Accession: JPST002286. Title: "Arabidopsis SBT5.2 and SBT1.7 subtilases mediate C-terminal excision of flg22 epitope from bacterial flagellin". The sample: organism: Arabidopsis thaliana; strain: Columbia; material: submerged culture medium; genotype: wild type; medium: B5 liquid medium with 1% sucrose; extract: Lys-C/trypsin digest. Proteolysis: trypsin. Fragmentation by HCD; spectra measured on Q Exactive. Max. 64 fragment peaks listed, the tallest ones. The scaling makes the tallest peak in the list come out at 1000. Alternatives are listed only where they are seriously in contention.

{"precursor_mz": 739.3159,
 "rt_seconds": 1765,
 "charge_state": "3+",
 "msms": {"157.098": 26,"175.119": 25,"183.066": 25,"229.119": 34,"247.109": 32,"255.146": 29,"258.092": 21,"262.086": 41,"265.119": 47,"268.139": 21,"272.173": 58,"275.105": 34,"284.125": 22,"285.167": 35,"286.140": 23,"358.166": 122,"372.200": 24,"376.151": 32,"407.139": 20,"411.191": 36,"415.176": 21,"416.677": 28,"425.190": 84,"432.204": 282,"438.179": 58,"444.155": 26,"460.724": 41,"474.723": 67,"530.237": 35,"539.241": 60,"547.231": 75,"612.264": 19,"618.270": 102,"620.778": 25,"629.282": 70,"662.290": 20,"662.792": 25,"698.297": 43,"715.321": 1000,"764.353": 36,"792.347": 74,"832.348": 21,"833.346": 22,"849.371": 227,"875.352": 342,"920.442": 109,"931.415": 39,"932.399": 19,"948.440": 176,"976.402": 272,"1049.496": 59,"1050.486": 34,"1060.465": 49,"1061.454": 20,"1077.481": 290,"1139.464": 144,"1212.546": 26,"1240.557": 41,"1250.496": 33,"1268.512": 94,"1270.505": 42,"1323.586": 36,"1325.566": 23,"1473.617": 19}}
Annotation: 157.098 GV internal, 175.119 y1, 229.119 VE internal, 247.109 YT-H2O internal, 255.146 y2-NH3, 258.092 PC[+57.0215] internal, 262.086 TC[+57.0215] internal, 265.119 YT internal, 268.139 b2-NH3, 272.173 y2, 284.125 PAD internal, 285.167 b2, 286.140 GVE internal, 358.166 y6++, 372.200 b3, 415.176 y3-NH3, 416.677 b7-NH3++, 425.190 b7++, 432.204 y3, 438.179 y7++, 444.155 C[+57.0215]PAD internal, 474.723 b8++, 530.237 b9-H2O++, 539.241 b9++, 547.231 y4, 612.264 b5-NH3, 618.270 y5, 620.778 b10++, 629.282 b5, 662.290 b11-H2O++, 662.792 b11-NH3++, 698.297 y6-NH3, 715.321 y6, 764.353 a6, 792.347 b6, 832.348 b7-NH3, 833.346 b7-NH3 13C, 849.371 b7, 875.352 y7, 920.442 a8, 931.415 b8-NH3, 948.440 b8, 976.402 y8, 1060.465 b9-NH3, 1077.481 b9, 1139.464 y9, 1212.546 a10, 1240.557 b10, 1250.496 y10-H2O, 1268.512 y10, 1323.586 b11-H2O
Peptide: QRSPC[+57.0215]YGVEYTC[+57.0215]PADC[+57.0215]PR
Match confidence: near certain
Formula: C91H138N28O31S3
Theoretical neutral mass: 2214.9245 Da
Mass error: +0.6 ppm
Cleavages seen: 15 of 17
Residues the ladder does not order: Q1-R2, P4-C5